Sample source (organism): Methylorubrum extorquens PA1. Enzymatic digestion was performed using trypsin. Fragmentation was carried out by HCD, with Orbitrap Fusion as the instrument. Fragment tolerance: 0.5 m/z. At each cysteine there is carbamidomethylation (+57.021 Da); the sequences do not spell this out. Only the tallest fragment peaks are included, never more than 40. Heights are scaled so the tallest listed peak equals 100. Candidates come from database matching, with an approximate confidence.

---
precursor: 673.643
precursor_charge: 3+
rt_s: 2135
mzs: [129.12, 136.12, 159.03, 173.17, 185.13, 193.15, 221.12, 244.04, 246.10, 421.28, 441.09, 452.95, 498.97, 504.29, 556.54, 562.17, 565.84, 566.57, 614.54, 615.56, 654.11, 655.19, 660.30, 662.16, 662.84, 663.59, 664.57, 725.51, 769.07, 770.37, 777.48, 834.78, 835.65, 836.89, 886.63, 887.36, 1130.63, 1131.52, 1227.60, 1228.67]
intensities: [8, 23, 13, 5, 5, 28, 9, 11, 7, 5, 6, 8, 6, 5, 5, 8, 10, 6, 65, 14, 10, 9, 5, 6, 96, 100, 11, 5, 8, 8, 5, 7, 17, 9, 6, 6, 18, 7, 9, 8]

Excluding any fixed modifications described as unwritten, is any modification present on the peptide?
No, there is none to report.

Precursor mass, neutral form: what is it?
Neutral mass = 3 × (m/z − 1.00728) = 2017.907 Da.

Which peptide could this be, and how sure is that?
GYMNNDPPPELNDEASKK, near certain

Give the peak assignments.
{"662.84": "y12++", "614.54": "y11++", "193.15": "a2", "136.12": "imm Y", "1130.63": "y10", "654.11": "y12-H2O++", "565.84": "y10++", "1227.60": "y11", "221.12": "b2", "1228.67": "y11 iso1", "452.95": "y8++", "129.12": "y1-H2O", "1131.52": "y10 iso1", "886.63": "y8-H2O", "777.48": "y14++", "660.30": "y6-NH3"}

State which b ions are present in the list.
b2.

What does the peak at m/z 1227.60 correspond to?
m/z 1227.60 corresponds to y11, i.e. the last 11 residues (PPELNDEASKK), charge 1+.